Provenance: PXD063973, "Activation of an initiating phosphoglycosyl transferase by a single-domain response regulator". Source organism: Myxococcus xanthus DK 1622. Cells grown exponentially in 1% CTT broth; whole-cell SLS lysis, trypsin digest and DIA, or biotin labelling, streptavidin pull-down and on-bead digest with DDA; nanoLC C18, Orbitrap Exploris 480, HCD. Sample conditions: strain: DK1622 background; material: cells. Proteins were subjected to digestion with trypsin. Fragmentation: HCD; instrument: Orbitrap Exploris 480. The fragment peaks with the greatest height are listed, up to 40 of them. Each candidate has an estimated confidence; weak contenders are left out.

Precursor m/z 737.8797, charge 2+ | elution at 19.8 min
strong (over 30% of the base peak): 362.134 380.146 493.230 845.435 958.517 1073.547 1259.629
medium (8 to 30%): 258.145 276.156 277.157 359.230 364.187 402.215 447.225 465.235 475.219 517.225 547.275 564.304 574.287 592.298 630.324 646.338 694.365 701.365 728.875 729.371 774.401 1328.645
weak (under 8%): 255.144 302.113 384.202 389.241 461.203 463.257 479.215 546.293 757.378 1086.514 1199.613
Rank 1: SKWDLAQEQLEK (very strong)
PTMs: none
Elemental formula: C65H103N17O22
Theoretical neutral mass: 1473.7464 Da
Intensity explained: 52%
Bonds covered: 10 of 11
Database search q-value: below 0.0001
Fragment annotation: 258.145 y2-H2O, 276.156 y2, 302.113 WD internal, 384.202 b3-H2O, 389.241 y3, 402.215 b3, 630.324 b5, 646.338 y5, 694.365 y11^2, 701.365 b6, 728.875 p-H2O^2, 729.371 p-NH3^2, 757.378 y6-NH3, 774.401 y6, 845.435 y7, 958.517 y8, 1073.547 y9, 1086.514 b9, 1199.613 b10, 1259.629 y10, 1328.645 b11